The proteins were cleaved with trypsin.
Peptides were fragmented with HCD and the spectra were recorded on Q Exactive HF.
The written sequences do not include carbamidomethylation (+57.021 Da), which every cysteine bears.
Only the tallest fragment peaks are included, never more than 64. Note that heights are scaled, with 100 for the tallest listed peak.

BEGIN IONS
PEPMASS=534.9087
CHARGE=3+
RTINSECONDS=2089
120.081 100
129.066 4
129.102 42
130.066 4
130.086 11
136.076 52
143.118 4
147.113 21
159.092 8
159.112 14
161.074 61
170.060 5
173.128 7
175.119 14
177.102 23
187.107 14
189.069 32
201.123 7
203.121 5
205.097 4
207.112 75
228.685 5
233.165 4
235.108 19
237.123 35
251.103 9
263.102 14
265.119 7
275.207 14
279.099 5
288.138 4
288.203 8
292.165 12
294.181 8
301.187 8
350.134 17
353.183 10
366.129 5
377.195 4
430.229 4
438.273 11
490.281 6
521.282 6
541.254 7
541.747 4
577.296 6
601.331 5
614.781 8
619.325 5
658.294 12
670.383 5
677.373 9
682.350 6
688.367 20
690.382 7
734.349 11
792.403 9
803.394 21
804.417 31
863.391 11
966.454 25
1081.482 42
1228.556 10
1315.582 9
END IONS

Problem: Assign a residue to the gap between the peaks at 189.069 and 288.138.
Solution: Difference 99.069, in line with valine (V) (residue mass 99.068).

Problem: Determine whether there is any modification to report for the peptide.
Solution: No modifications to list.

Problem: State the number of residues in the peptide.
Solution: 13 amino acid residues.

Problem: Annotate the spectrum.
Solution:
- 147.11: y1 +K
- 275.21: y2 +K
- 438.27: y3 +Y
- 601.33: y4 +Y
- 688.37: y5 +S
- 803.39: y6 +D
- 966.45: y7 +Y
- 1081.48: y8 +D
- 1228.56: y9 +F
- 614.78: y9^2+
- 1315.58: y10 +S
- 658.29: y10^2+
- 189.07: b2 +GM
- 288.14: b3 +V
- 129.10: y1-H2O
- 130.09: y1-NH3
- 161.07: a2
- 159.11: int(VS-CO)
- 187.11: int(VS)
- 207.11: int(SF-CO)
- 235.11: int(SF)
- 251.10: int(SY)
- 263.10: int(FD)
- 279.10: int(DY)
- 292.17: int(YK)
- 350.13: int(SFD)
- 366.13: int(YDS)
- 120.08: F immonium
- 136.08: Y immonium

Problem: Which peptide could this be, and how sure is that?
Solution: GMVSFDYDSYYKK
Match confidence: 99%

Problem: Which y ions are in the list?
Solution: y1, y2, y3, y4, y5, y6, y7, y8, y9 and y10.